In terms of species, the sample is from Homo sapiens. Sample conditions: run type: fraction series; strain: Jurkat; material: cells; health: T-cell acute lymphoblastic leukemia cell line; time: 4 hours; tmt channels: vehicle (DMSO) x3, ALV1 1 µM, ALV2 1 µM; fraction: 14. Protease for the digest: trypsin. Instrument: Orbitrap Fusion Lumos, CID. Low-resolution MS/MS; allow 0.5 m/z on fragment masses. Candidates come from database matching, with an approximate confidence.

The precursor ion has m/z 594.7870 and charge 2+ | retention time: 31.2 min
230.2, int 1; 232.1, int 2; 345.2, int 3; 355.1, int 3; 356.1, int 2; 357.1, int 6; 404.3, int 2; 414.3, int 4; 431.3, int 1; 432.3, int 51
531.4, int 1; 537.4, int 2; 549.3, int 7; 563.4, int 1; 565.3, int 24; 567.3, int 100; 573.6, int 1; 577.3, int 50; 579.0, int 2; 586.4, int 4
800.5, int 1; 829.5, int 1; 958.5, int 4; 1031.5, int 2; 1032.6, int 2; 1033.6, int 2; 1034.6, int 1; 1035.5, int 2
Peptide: [TMT6plex]-C[Carbamidomethyl]YFQEGR [60%]; alternatively none of these [40%]
Peak identities: [(232.1, "y2")]